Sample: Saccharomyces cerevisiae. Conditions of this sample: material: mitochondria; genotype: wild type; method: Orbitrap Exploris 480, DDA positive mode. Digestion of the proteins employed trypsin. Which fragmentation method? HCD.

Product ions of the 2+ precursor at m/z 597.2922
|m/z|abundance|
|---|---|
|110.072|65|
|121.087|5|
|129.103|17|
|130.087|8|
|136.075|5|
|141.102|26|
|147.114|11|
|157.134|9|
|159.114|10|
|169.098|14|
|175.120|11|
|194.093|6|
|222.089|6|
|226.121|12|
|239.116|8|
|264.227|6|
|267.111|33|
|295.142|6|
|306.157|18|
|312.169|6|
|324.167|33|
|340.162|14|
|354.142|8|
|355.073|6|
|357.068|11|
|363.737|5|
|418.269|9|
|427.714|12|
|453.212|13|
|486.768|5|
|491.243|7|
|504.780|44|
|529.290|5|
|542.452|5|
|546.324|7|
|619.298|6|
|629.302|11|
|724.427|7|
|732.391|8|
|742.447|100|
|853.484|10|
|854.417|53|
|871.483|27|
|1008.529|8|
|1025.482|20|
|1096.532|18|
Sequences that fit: {"PAGNPQYYQR": "99%"}
Modifications: none; Mass error: +6.1 ppm; Matched intensity: 27%
Ion assignments: 136.075 = Imm-Y; 141.102 = a2; 169.098 = b2; 175.120 = y1; 226.121 = b3; 312.169 = a4; 340.162 = b4; 427.714 = y6(2+); 629.302 = y4; 854.417 = y6; 1025.482 = y8; 1096.532 = y9